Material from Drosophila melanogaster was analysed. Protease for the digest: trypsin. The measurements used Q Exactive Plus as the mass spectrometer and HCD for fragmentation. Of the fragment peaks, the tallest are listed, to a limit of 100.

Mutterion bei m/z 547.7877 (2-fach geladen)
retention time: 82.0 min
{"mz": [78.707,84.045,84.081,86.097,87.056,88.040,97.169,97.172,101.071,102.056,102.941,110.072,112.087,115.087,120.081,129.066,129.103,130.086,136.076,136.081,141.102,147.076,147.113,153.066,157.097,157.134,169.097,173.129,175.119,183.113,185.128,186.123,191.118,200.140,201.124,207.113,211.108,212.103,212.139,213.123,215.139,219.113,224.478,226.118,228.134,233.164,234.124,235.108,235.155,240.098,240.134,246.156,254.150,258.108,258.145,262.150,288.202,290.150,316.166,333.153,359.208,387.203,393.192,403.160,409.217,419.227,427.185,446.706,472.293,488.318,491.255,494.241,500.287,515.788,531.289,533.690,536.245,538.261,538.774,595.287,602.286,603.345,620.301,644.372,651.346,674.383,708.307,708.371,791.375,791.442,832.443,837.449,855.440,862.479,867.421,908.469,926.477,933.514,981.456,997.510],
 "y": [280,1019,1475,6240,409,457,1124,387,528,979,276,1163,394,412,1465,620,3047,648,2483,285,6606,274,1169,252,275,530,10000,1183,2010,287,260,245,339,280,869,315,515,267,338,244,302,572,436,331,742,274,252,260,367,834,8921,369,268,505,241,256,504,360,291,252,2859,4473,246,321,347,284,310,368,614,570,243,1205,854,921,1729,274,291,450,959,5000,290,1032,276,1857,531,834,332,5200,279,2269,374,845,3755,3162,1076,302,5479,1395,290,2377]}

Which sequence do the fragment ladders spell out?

Neutral precursor mass: 1093.561 Da, from m/z 547.7877 at charge 2+.

Stepping through the y ions from the C-terminus, beginning from water plus a proton (19.018):
y1 175.119: +156.101 = R
y2 246.156: +71.037 = A
y3 393.192: +147.036 = M(+15.99)
y4 494.241: +101.049 = T
y5 595.287: +101.046 = T
y6 708.371: +113.084 = L/I
y7 855.440: +147.069 = F
y8 926.477: +71.037 = A
y9 997.510: +71.033 = A
Between the last y ion and the whole peptide (MH+): 97.06 = P

b series, reading in from the N-terminus, initial value a proton (1.007):
b2 169.097: +168.090 = a gap that may be A + P (this step gives no order)
b3 240.134: +71.037 = A
b4 387.203: +147.069 = F
b5 500.287: +113.084 = L/I

Matched to PAAFITTM[Oxidation]AR, 1093.559 Da calc. Caveat: nothing in these steps tells L from I.

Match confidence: 99%
Peak assignments: 169.097 (b2), 240.134 (b3), 141.102 (a2), 86.097 (L/I immonium), 926.477 (y8), 708.371 (y6), 595.287 (y5), 387.203 (b4), 855.440 (y7), 862.479 (y8-CH4SO), 359.208 (a4), 997.510 (y9), 791.442 (y7-CH4SO), 175.119 (y1), 644.372 (y6-CH4SO), 531.289 (y5-CH4SO), 120.081 (F immonium), 933.514 (y9-CH4SO), 494.241 (y4), 515.788 (precursor-CH4SO 2+), 500.287 (b5), 472.293 (a5), 219.113 (internal AF), 112.087 (R-NH3 immonium), 246.156 (y2), 290.150 (internal AAF), 191.118 (internal AF-CO), 212.139 (a3), 215.139 (internal IT), 908.469 (y8-H2O), 393.192 (y3)